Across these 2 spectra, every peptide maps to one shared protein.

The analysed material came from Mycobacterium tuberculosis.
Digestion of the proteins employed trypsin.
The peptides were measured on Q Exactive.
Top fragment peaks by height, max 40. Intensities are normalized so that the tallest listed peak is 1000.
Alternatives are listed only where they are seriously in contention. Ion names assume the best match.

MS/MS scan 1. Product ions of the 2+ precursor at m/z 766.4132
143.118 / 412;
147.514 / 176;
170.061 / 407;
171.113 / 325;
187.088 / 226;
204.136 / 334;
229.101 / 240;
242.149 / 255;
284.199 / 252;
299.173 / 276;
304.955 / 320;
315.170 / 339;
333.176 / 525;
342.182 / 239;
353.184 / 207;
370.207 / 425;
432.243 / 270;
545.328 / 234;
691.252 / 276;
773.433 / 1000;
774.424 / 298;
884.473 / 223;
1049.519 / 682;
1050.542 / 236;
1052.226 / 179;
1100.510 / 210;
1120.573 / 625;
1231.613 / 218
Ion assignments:
m/z 204.136: y2
m/z 333.176: y3
m/z 432.243: y4
m/z 545.328: y5
m/z 773.433: y7
m/z 1049.519: y9
m/z 1120.573: y10
m/z 171.113: b2
m/z 284.199: b3
m/z 315.170: y3-H2O
m/z 1231.613: y11-NH3
m/z 143.118: a2
m/z 229.101: internal PM
m/z 242.149: internal IQ
m/z 299.173: internal GIQ
m/z 370.207: internal GIQA
Top hit: LGIQAFEPMLVEGK [confident]

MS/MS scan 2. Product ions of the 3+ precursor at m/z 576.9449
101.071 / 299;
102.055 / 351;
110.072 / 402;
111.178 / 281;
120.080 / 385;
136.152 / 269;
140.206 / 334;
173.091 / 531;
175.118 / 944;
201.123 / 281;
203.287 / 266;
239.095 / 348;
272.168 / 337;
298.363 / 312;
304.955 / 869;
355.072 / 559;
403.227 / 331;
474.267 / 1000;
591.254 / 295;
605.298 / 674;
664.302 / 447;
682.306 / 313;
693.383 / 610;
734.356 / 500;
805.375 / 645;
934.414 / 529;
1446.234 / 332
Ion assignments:
m/z 175.118: y1
m/z 403.227: y3
m/z 474.267: y4
m/z 605.298: y5
m/z 734.356: y6
m/z 805.375: y7
m/z 934.414: y8
m/z 682.306: b6
m/z 664.302: b6-H2O
m/z 201.123: internal LS
m/z 102.055: Imm-E
m/z 110.072: Imm-H
Top hit: HNELSTLEAEMAVER [confident]

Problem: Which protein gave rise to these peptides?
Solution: DNA-directed RNA polymerase subunit beta' (rpoC, P9WGY7).

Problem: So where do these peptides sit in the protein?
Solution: HNELSTLEAEMAVER (145-159), LGIQAFEPMLVEGK (507-520).

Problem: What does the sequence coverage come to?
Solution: 2%, that is 29 of 1316 residues.